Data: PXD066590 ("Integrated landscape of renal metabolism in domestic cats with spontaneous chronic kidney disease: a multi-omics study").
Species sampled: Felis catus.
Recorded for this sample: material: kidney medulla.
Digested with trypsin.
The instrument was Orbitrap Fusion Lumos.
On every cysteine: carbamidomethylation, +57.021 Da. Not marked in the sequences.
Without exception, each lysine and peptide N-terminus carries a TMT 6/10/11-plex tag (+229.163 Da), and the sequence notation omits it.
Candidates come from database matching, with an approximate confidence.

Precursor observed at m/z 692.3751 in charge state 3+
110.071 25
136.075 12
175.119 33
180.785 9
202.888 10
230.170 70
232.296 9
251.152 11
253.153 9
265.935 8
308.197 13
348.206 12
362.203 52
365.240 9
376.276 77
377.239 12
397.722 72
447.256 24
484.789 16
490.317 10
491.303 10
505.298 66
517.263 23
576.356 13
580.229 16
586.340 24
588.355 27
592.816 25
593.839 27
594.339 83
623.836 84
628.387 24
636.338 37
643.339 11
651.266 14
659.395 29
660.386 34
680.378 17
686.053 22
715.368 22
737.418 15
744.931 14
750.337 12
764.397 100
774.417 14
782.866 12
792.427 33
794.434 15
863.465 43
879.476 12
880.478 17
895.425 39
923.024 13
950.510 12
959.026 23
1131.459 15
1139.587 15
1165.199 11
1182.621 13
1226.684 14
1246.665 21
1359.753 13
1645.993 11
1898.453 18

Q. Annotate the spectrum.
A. 110.071 (immonium H), 136.075 (immonium Y), 230.170 (intact tag), 362.203 (b5^2), 376.276 (y1), 397.722 (b6^2), 447.256 (b7^2), 576.356 (y3), 586.340 (b4), 592.816 (b9^2), 774.417 (y5-18), 792.427 (y5), 794.434 (b6), 1182.621 (y8)

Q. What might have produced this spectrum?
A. LDAGHAVYQVSEAEK
How sure: 98%
Other contenders: none close